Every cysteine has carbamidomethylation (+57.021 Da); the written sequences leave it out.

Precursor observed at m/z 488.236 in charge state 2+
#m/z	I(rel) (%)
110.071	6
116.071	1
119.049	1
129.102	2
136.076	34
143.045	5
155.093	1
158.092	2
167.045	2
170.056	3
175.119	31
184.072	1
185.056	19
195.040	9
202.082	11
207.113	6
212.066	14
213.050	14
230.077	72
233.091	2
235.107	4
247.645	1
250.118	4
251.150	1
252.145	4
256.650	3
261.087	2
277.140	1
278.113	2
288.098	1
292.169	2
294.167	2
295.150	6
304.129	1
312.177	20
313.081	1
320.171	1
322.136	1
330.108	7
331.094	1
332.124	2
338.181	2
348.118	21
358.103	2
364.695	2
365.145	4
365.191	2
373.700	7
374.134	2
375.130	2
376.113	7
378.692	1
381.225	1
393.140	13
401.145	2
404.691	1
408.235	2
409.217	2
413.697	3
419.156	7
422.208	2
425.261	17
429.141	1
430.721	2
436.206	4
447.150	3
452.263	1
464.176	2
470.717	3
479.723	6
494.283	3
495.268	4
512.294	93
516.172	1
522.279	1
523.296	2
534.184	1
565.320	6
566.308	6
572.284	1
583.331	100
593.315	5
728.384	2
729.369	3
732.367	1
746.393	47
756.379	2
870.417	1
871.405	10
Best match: DNYASLHR, 0.99
Mods: none
Monoisotopic mass: 974.4570 Da
Matched intensity: 80%
Residues whose order the peaks leave open: none
Fragment ions:
* 110.071 = immonium H
* 136.076 = immonium Y
* 158.092 = y1-NH3
* 175.119 = y1
* 202.082 = a2
* 207.113 = int YA-CO
* 212.066 = b2-H2O
* 213.050 = b2-NH3
* 230.077 = b2
* 235.107 = int YA
* 247.645 = y4-H2O^2
* 250.118 = int NY-CO
* 251.150 = int LH
* 256.650 = y4^2
* 278.113 = int NY
* 292.169 = y5^2
* 294.167 = y2-H2O
* 295.150 = y2-NH3
* 312.177 = y2
* 320.171 = int SLH-H2O
* 338.181 = int SLH
* 364.695 = y6-H2O^2
* 365.145 = a3
* 365.191 = y6-NH3^2
* 373.700 = y6^2
* 375.130 = b3-H2O
* 376.113 = b3-NH3
* 393.140 = b3
* 408.235 = y3-NH3
* 409.217 = int ASLH
* 422.208 = y7-NH3^2
* 425.261 = y3
* 430.721 = y7^2
* 447.150 = b4-NH3
* 464.176 = b4
* 479.723 = p-NH3^2
* 494.283 = y4-H2O
* 495.268 = y4-NH3
* 512.294 = y4
* 534.184 = b5-NH3
* 565.320 = y5-H2O
* 566.308 = y5-NH3
* 583.331 = y5
* 728.384 = y6-H2O
* 729.369 = y6-NH3
* 746.393 = y6

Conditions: The biological source of the sample is Homo sapiens. Acquired with HCD fragmentation.